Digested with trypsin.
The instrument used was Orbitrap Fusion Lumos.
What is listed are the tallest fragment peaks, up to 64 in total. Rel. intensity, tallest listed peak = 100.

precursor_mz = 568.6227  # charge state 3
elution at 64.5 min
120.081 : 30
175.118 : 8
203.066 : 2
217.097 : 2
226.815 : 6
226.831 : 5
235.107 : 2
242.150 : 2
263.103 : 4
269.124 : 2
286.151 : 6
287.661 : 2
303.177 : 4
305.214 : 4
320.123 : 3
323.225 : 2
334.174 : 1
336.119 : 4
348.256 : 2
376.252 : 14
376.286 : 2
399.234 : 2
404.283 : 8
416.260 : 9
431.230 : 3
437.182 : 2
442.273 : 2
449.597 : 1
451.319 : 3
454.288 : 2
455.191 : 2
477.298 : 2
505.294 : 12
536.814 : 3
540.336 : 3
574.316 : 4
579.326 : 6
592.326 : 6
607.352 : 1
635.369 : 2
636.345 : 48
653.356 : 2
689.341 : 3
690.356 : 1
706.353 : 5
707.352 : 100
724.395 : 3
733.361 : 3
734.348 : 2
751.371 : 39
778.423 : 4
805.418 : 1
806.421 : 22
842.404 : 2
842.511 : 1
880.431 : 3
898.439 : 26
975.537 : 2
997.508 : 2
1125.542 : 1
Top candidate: [+304.2071]-AESDVFN[+0.9840]GYIQR
Assignment confidence: 0.99
Could also be: none
Modified residues: a TMTpro tag on the N-terminus and deamidation on N7 | Error: -1.4 ppm | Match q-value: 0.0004 | Protein match: YdiY protein (ydiY, Q6MRC5) | Position in protein: 103-114
Ions assigned: 120.081 = immonium F; 175.118 = y1; 203.066 = internal SD; 235.107 = internal FN[+0.9840]-CO; 242.150 = internal IQ; 263.103 = internal FN[+0.9840]; 286.151 = y2-NH3; 303.177 = y2; 305.214 = whole tag; 320.123 = internal FN[+0.9840]G; 334.174 = internal GYI; 336.119 = internal N[+0.9840]GY; 348.256 = a1; 376.252 = b1; 399.234 = y3-NH3; 416.260 = y3; 477.298 = a2; 505.294 = b2; 574.316 = b3-H2O; 579.326 = y4; 592.326 = b3; 636.345 = y5; 689.341 = b4-H2O; 707.352 = b4; 734.348 = y6-NH3; 751.371 = y6; 778.423 = a5; 806.421 = b5; 898.439 = y7; 997.508 = y8; 1125.542 = b8